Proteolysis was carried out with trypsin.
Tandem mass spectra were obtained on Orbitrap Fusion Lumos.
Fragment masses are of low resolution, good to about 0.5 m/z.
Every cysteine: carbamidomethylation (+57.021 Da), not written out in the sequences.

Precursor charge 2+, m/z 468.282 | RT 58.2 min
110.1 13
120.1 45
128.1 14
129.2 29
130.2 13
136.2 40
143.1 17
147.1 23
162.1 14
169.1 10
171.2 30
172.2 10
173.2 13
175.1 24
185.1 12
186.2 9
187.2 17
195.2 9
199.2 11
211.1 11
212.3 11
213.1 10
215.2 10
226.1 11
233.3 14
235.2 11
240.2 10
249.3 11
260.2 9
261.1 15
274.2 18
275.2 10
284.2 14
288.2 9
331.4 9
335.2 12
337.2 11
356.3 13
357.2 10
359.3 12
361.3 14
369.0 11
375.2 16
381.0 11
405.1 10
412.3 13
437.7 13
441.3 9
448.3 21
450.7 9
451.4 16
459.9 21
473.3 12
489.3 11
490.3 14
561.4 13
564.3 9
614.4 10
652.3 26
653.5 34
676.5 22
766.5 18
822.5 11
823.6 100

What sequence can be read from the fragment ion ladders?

Taking the precursor at m/z 468.282 with its charge of 2+, we get a neutral mass of 934.549 Da.

The y ions, taken from the C-terminus, build up from water plus a proton (19.018):
y1 147.1: +128.1 = K/Q
y2 260.2: +113.1 = L/I
y3 361.3: +101.1 = T
y4 489.3: +128.0 = K/Q
y5 652.3: +163.0 = Y
y7 822.5: +170.2 = a gap that fits A + V, or G + L/I (order open)
Going from the last y ion to the whole peptide (MH+): 113.1 = L/I

Reading the b ions from the N-terminus, with a proton (1.007) as the start:
b2 171.2: +170.2 = a gap that fits A + V, or G + L/I (order open)
b3 284.2: +113.0 = L/I
b(n) 676.5: +392.3 = a gap of unknown composition
Last b ion to MH+ minus water: 241.0 = a gap that fits K/Q + L/I (order open)

The complement of y 822.5 lies 57.1 from b 171.2: G

Spectrum assigned to IGLYQTLK (calc. 934.549 Da). Caveat: nothing in these steps tells L from I or K from Q.

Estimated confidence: 0.99
Annotation: [(129.2, "y1-H2O"), (136.2, "Y immonium"), (143.1, "a2"), (147.1, "y1"), (171.2, "b2"), (260.2, "y2"), (284.2, "b3"), (361.3, "y3"), (489.3, "y4"), (652.3, "y5"), (676.5, "b6"), (822.5, "y7")]